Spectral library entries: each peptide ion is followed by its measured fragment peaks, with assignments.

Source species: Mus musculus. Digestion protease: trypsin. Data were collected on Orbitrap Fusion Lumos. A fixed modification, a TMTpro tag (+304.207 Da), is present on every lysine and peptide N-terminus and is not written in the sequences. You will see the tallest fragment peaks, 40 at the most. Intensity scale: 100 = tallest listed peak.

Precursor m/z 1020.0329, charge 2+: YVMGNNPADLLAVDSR
175.119:7[y1] 230.170:16 245.124:7[y2-NH3] 262.151:100[y2] 284.124:11[int(PAD)]
305.214:16[tag ion] 377.178:9[y3] 397.208:5[int(PADL)] 440.283:21[a1] 451.319:6
468.277:52[b1] 517.367:12 539.351:7[a2] 547.284:9[y5] 567.346:34[b2]
660.369:7[y6] 698.386:17[b3] 755.411:6[b4] 773.451:85[y7] 869.451:12[b5]
871.521:7 888.478:7[y8] 955.498:5[a6] 983.494:27[b6] 1056.568:30[y10]
1153.585:7[y11-NH3] 1170.611:7[y11] 1249.588:9[b9-NH3] 1266.610:18[b9] 1341.676:17[y13]
1379.695:5[b10] 1472.715:20[y14] 1571.785:16[y15] 1809.887:6 1864.901:5
1877.916:6 1878.913:18 1881.926:16 1882.928:36 2022.036:7
Posterior probability: 0.99

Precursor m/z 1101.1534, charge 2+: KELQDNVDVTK
178.298:8 230.170:60 265.599:8 305.214:36[tag ion] 335.535:7
388.288:15 421.783:9 443.877:8 451.319:62[y1] 552.367:56[y2]
651.435:65[y3] 737.516:54[b1] 766.465:35[y4] 825.467:9[b9++] 838.566:12[a2]
853.534:8 865.531:9[y5] 866.558:52[b2] 942.549:17 979.566:26[y6]
979.649:25[b3] 1037.568:8 1094.596:17[y7] 1107.699:32[b4] 1222.727:66[b5]
1280.719:12 1335.735:14[y9] 1336.763:48[b6] 1396.751:12 1407.840:10[a7]
1435.838:21[b7] 1464.787:10[y10] 1471.713:10 1495.830:9 1550.867:100[b8]
1649.928:27[b9] 1650.911:12 1750.983:12[b10] 1972.111:11 2183.280:15
Posterior probability: 0.99

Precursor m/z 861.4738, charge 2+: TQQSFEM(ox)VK
175.118:16 230.169:45 232.176:10 233.179:23 276.216:11
305.213:30[tag ion] 348.256:13 362.235:13 388.286:10 406.261:51[b1]
451.319:82[y1] 534.320:33[b2] 550.387:24[y2] 574.388:22 633.425:38[y3-CH4SO]
662.378:46[b3] 687.472:22 697.423:10[y3] 749.410:38[b4] 762.467:15[y4-CH4SO]
801.550:10 820.963:13 844.557:64 868.483:22[a5] 896.478:29[b5]
909.536:15[y5-CH4SO] 996.568:30[y6-CH4SO] 997.537:15 1025.522:61[b6] 1108.559:30[b7-CH4SO]
1153.614:21 1172.558:11[b7] 1207.630:21[b8-CH4SO] 1428.781:11 1485.797:15
1496.803:26 1497.805:60 1561.808:20 1564.824:10 1657.939:100
Posterior probability: 0.99